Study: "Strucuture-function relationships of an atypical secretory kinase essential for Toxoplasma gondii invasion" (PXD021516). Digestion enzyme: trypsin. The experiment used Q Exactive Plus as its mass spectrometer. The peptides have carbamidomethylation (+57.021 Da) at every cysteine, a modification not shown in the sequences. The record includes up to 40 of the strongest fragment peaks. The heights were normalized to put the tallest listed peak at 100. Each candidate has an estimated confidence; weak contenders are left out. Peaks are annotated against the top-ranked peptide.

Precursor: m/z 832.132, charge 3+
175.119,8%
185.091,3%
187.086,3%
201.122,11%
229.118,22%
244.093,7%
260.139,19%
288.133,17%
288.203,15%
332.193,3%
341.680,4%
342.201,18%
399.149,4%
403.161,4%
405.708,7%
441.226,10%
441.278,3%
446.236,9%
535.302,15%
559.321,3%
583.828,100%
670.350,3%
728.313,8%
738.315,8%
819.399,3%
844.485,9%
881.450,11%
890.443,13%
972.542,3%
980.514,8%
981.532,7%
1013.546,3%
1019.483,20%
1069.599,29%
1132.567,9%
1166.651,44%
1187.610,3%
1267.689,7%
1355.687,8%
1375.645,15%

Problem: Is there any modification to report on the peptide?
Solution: Nope.

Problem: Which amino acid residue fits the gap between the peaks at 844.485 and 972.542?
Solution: Observed difference: 128.057. Matching residue: glutamine (Q). Residue mass: 128.059.

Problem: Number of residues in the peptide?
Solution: It contains 22 residues.

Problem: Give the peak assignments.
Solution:
y1 +R	175.119
y2 +L	288.203
y7	844.485
y8 +Q	972.542
y9 +P	1069.599
y9^2	535.302
y10 +P	1166.651
y10^2	583.828
y11 +T	1267.689
b2 +VE	229.118
b3 +L	342.201
b9	1013.546
a2	201.122

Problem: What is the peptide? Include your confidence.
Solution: VELVVSKEELTTPPQNSILELR
P(correct): 0.99

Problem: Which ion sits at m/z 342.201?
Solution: Peak m/z 342.201 -> b3: the first 3 residues (VEL), charge 1+.

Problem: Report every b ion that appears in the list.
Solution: b2, b3 and b9.